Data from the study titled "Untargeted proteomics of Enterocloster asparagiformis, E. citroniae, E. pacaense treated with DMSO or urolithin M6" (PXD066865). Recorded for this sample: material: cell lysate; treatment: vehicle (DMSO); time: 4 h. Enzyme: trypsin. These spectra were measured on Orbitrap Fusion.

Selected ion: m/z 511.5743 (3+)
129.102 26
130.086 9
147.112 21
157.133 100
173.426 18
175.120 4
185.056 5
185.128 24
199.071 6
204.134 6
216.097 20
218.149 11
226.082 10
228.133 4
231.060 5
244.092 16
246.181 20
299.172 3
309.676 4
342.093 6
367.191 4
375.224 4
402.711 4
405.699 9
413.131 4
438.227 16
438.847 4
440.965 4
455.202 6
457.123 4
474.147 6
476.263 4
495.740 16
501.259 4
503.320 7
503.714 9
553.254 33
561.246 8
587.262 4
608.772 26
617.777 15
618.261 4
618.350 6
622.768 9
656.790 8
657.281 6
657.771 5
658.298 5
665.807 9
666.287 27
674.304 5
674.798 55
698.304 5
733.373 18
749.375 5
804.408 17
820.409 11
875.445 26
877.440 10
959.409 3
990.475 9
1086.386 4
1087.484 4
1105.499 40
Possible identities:
- ALNEN(+0.98)DAADDKEVK [very strong, 99%]
Mods: deamidation on N5
Chemical formula: C62H101N17O28
Calculated monoisotopic mass: 1531.7002 Da
Bonds covered: 12 of 13
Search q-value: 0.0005
Precursor neutral mass: 1531.701 Da
Interpreted peaks: y1 147.11; y2 246.18; y3 375.22; y4 503.32; y5 618.35; y5^2+ 309.68; y6 733.37; y6^2+ 367.19; y7 804.41; y7^2+ 402.71; y8 875.45; y8^2+ 438.23; y9 990.48; y9^2+ 495.74; y10 1105.50; y10^2+ 553.25; y11^2+ 617.78; y12^2+ 674.80; b2 185.13; b3 299.17; y1-H2O 129.10; y1-NH3 130.09; y10-H2O 1087.48; y11-H2O^2+ 608.77; y12-NH3^2+ 666.29; a2 157.13; NE-CO internal 216.10; NE-H2O internal 226.08; LN internal 228.13; N(+0.98)D internal 231.06; NE internal 244.09; NEN(+0.98)D internal 474.15